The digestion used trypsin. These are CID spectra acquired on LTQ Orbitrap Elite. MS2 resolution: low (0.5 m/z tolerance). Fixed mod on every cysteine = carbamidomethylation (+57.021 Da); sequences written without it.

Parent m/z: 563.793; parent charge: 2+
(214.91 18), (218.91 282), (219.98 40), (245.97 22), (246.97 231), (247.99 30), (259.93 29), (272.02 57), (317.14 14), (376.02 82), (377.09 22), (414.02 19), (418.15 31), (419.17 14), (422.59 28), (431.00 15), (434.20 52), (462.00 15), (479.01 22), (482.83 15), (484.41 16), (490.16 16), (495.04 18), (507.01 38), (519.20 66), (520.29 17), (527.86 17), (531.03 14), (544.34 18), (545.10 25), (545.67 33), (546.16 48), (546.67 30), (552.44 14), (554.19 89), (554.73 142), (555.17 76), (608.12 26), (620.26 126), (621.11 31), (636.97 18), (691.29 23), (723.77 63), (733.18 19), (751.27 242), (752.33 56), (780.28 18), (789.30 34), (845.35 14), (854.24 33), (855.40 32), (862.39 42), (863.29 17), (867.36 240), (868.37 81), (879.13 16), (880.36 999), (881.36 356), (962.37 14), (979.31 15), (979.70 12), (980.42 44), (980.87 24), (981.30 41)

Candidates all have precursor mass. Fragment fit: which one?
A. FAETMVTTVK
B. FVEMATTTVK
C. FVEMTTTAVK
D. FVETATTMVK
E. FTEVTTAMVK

C fits best. For the b and y ions, the match counts are 7 for A, 12 for B, 15 for C, 10 for D and 6 for E.

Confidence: secure
Peak annotations:
a2 218.91
y2 245.97
b2 246.97
b3 376.02
b3 13C 377.09
y4 418.15
a4 479.01
b4 507.01
y5 519.20
y5 13C 520.29
parent-H2O++ 554.73
b5 608.12
y6 620.26
y6 13C 621.11
b6-H2O 691.29
y7 751.27
y7 13C 752.33
y8-H2O 862.39
y8 880.36
b9 980.42